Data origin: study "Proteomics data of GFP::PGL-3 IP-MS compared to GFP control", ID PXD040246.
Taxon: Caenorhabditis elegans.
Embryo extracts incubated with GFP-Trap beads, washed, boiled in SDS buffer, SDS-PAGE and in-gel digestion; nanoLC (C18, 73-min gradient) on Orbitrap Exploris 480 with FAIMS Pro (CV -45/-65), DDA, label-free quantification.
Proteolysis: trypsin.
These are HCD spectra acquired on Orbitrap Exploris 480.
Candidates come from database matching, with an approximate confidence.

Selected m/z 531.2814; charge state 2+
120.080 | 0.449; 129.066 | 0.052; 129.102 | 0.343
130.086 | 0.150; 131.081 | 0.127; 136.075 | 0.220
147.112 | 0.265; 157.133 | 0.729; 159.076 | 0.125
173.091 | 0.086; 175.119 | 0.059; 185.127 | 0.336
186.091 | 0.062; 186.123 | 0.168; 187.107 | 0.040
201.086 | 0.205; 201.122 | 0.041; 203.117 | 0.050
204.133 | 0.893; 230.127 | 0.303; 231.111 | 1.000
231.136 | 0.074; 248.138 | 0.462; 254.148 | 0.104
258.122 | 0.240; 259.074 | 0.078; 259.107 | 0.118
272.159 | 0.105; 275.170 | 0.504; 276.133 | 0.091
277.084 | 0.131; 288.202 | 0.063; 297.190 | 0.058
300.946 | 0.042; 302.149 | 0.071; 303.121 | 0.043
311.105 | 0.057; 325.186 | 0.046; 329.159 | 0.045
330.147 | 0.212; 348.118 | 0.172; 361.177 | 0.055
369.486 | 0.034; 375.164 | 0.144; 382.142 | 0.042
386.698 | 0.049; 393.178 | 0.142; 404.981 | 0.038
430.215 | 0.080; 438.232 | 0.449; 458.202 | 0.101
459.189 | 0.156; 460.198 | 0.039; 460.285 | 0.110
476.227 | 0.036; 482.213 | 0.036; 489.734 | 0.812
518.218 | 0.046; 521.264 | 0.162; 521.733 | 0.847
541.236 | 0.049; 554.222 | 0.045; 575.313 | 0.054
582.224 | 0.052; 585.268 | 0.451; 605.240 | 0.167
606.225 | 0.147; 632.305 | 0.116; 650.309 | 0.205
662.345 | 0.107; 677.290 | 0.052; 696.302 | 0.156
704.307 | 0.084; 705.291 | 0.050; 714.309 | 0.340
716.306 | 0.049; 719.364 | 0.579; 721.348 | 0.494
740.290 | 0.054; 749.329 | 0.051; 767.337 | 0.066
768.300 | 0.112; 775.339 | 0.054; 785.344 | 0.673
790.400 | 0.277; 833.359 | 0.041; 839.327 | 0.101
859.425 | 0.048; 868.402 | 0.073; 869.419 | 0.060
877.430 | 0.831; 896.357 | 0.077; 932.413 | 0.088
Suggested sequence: ALSAGSDATIR 0.99
Theoretical neutral mass: 1060.5513 Da
Matched intensity: 20%
Backbone bonds with an ion: 8 of 10
From protein: WD repeat-containing protein 48 homolog (wdr-48, Q20059)
Location: 235-245
Observed mass: 1060.548 Da
Stretches of unproven order: A1-L2, A8-T9
Peaks accounted for: 157.133 is a2, 175.119 is y1, 185.127 is b2, 254.148 is b3-18, 272.159 is b3, 288.202 is y2, 325.186 is b4-18, 386.698 is y8-18^2, 430.215 is y9-18^2, 460.285 is y4, 575.313 is y5, 662.345 is y6, 719.364 is y7, 790.400 is y8, 859.425 is y9-18, 877.430 is y9